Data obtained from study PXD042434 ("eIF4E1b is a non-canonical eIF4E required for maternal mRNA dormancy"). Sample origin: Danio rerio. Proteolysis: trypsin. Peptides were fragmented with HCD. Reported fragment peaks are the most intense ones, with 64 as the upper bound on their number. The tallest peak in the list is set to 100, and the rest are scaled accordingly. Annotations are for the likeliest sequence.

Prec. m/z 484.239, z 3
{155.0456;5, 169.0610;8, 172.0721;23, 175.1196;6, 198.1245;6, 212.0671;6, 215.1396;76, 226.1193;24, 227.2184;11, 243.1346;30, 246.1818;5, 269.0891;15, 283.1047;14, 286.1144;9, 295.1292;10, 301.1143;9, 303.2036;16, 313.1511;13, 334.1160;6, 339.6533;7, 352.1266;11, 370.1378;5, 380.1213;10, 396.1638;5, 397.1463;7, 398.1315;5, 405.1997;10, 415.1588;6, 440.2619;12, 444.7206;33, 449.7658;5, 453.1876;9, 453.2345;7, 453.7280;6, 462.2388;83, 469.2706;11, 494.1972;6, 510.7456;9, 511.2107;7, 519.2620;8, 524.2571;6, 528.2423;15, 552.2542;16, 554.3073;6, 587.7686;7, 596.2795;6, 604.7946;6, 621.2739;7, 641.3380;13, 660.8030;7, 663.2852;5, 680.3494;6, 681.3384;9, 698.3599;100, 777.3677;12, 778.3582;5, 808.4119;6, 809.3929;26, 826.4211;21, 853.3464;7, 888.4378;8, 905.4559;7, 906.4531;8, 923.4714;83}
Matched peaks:
246.18 → y2 +VK
303.20 → y3 +G
440.26 → y4 +H
554.31 → y5 +N
641.34 → y6 +S
698.36 → y7 +G
826.42 → y8 +Q
923.47 → y9 +P
462.24 → y9(2+)
519.26 → y10(2+) +N
604.79 → y12(2+) +GN
243.13 → b2 +LE
528.24 → b5 +GNN
680.35 → y7-H2O
681.34 → y7-NH3
808.41 → y8-H2O
809.39 → y8-NH3
405.20 → y8-NH3(2+)
905.46 → y9-H2O
906.45 → y9-NH3
453.23 → y9-H2O(2+)
453.73 → y9-NH3(2+)
510.75 → y10-NH3(2+)
596.28 → y12-NH3(2+)
660.80 → y13-NH3(2+)
511.21 → b5-NH3
215.14 → a2
172.07 → int GN
198.12 → int PQ-CO
226.12 → int PQ
283.10 → int EGN-H2O
286.11 → int GNN
301.11 → int EGN
396.16 → int GSNH
415.16 → int EGNN
621.27 → int PQGSNH
Match: LEGNNPQGSNHGVK
How sure: 99%
Next best: none found
Theoretical neutral mass: 1449.6961 Da
Explained intensity: 73%
Bonds covered: 10 of 13
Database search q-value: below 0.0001
Source protein: small monomeric GTPase (rab8a, A4FVK4)
Species: Danio rerio
Precursor neutral mass: 1449.695 Da
Residues the ladder does not order: L1-E2, G3-N4, V13-K14